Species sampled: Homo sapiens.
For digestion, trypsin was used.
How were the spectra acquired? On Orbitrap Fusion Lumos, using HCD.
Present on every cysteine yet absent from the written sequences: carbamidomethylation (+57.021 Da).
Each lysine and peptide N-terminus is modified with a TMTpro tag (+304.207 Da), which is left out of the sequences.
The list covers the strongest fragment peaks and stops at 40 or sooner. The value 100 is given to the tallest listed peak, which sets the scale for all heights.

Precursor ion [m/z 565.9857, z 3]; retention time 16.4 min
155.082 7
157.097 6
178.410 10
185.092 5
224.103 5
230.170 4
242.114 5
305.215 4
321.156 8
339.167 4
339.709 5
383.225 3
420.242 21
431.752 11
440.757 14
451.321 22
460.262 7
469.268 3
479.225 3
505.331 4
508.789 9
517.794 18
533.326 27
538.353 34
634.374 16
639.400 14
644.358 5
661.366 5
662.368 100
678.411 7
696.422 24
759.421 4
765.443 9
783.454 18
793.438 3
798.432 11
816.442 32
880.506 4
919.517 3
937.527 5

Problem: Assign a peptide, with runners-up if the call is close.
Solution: DLEPGPSGTSK, 99%

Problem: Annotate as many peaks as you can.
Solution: 451.321 (y(1)) | 538.353 (y(2)) | 639.400 (y(3)) | 696.422 (y(4)) | 783.454 (y(5)) | 880.506 (y(6)) | 440.757 (y(6)^2) | 937.527 (y(7)) | 469.268 (y(7)^2) | 517.794 (y(8)^2) | 420.242 (b(1)) | 533.326 (b(2)) | 662.368 (b(3)) | 759.421 (b(4)) | 816.442 (b(5)) | 678.411 (y(4)-18) | 339.709 (y(4)-18^2) | 765.443 (y(5)-18) | 383.225 (y(5)-18^2) | 431.752 (y(6)-18^2) | 919.517 (y(7)-18) | 460.262 (y(7)-18^2) | 508.789 (y(8)-18^2) | 644.358 (b(3)-18) | 798.432 (b(5)-18) | 505.331 (a(2)) | 634.374 (a(3)) | 155.082 (internal PG) | 157.097 (internal PS-28) | 185.092 (internal PS) | 224.103 (internal GPS-18) | 242.114 (internal GPS) | 339.167 (internal PGPS) | 305.215 (tag ion)

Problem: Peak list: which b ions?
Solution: b1, b2, b3, b4 and b5.